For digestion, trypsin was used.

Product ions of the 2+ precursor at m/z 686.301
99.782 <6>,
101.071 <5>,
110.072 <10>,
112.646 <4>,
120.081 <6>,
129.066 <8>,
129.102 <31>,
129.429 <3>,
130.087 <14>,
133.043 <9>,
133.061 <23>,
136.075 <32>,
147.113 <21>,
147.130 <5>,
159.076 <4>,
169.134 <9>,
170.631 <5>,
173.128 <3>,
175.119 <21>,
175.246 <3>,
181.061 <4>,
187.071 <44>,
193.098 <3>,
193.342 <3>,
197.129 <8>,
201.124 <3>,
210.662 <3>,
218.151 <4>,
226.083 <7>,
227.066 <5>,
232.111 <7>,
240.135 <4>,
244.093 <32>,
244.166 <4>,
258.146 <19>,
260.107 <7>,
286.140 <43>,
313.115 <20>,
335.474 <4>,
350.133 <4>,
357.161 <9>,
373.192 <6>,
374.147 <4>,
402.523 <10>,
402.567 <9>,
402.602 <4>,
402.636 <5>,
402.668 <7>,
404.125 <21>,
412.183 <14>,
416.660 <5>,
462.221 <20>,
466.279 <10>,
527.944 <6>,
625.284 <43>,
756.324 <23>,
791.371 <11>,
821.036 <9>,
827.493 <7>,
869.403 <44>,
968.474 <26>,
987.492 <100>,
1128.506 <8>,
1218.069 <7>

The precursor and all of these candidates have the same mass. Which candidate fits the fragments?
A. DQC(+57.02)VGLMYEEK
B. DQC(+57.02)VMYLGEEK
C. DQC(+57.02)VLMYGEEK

Option C.

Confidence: almost certain
Peaks accounted for: y1 +K at 147.113, y4 +GEE at 462.221, y5 +Y at 625.284, y6 +M at 756.324, y7 +L at 869.403, y8 +V at 968.474, y9 +C(+57.02) at 1128.506, b2 +DQ at 244.093, b3 +C(+57.02) at 404.125, y1-H2O at 129.102, y1-NH3 at 130.087, y2-H2O at 258.146, b2-H2O at 226.083, b2-NH3 at 227.066, internal YGE at 350.133, internal C(+57.02)VL at 373.192, Imm-Q at 101.071, Imm-C(cam) at 133.043, Imm-Y at 136.075